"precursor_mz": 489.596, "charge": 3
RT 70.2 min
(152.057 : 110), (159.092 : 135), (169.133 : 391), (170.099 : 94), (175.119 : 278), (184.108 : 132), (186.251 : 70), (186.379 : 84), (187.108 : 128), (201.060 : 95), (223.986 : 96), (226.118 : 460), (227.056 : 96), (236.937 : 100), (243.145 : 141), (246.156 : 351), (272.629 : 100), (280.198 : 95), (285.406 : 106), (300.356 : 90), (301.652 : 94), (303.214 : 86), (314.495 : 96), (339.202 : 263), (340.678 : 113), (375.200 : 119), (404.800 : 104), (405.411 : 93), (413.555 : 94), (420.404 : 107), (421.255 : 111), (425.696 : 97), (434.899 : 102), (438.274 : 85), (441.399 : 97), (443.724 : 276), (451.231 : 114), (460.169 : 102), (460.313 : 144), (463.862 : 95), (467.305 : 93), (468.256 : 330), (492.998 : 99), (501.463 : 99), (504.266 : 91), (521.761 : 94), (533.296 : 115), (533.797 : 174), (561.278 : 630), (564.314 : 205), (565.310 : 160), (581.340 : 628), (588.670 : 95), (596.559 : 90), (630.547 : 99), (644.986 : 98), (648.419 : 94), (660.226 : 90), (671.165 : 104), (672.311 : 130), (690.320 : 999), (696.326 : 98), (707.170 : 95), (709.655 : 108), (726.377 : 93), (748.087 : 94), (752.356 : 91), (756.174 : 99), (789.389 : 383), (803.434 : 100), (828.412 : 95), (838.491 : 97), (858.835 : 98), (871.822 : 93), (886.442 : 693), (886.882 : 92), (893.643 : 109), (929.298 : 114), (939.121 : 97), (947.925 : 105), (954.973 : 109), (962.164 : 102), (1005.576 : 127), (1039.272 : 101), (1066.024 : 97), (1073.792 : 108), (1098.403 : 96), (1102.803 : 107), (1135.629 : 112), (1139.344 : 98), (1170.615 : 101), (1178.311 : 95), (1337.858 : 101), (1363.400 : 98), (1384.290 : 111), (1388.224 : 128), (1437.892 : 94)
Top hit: NKPQLPVEWEAR (confident)
Elemental formula: C66H103N19O19 | Bond coverage: 9 of 11 | Order not fixed by the main ion series: N1-K2, P3-Q4
Marked peaks:
W immonium	159.092
y1	175.119
b2-17	226.118
b2	243.145
y2	246.156
y4-17^2	272.629
int(PQL)	339.202
y3	375.200
int(QLPV)	438.274
y7^2	443.724
b4-17	451.231
b4	468.256
y4	561.278
b5-17	564.314
b5	581.340
y5-18	672.311
y5	690.320
y6	789.389
y7	886.442

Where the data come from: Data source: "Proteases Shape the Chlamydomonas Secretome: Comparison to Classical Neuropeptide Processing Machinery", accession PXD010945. Sample: Chlamydomonas reinhardtii. Recorded for this sample: material: soluble secretome of mating gametes; extract: SDS-PAGE gel slice, tryptic digest. The protease here was trypsin. Acquired on Orbitrap Fusion.